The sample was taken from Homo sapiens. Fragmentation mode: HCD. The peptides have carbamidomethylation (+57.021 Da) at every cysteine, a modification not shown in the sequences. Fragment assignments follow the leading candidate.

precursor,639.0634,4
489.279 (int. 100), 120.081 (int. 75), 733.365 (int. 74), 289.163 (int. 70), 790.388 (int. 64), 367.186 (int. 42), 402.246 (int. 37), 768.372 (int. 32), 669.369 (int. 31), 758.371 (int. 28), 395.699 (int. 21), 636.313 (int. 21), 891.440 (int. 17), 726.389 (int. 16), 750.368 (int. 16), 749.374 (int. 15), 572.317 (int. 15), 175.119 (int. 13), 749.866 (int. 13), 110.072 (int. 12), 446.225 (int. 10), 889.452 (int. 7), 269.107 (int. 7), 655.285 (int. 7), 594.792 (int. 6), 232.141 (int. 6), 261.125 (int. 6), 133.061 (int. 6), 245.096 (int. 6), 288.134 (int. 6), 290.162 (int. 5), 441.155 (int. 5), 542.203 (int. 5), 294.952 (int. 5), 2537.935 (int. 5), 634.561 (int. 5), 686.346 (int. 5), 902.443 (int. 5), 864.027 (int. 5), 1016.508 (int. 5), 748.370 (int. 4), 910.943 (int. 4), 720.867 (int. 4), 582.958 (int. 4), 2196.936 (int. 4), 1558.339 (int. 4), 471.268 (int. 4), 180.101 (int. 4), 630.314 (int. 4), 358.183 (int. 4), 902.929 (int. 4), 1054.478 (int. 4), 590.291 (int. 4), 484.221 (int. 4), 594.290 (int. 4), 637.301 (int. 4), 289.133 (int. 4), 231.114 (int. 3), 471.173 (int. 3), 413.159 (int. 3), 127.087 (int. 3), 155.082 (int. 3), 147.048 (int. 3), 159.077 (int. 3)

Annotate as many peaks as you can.
175.119 y1+ +R
232.141 y2+ +G
289.163 y3+ +G
402.246 y4+ +L
489.279 y5+ +S
636.313 y6+ +M(ox)
733.365 y7+ +P
367.186 y7++
790.388 y8+ +G
395.699 y8++
891.440 y9+ +T
446.225 y9++
441.155 b4+
542.203 b5+ +T
655.285 b6+ +L
768.372 b7+ +L
594.290 b12++
686.346 b14++ +LA
758.371 b16++ +SG
910.943 b19++ +FTG
471.268 y5-H2O+
572.317 y6-CH4SO+
669.369 y7-CH4SO+
358.183 y7-H2O++
726.389 y8-CH4SO+
750.368 b7-H2O+
749.374 b16-H2O++
413.159 a4+
634.561 p-H2O++++
127.087 int. PG-CO
155.082 int. PG
159.077 int. AS
245.096 int. PM(ox)
269.107 int. MH
110.072 Imm-H
120.081 Imm-F

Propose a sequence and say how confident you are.
GDMHTLLPGHGALASGFTGPM(ox)SLGGR (99%)

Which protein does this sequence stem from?
Transcription factor E2-alpha (TCF3, P15923), residues 413 to 438.

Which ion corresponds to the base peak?
The signal at m/z 489.279 is annotated y5+: the last 5 residues (SLGGR), charge 1+.

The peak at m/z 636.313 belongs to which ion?
m/z 636.313, ion y6+, the last 6 residues (MSLGGR), charge 1+.

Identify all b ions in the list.
b4, b5, b6, b7, b12, b14, b16 and b19.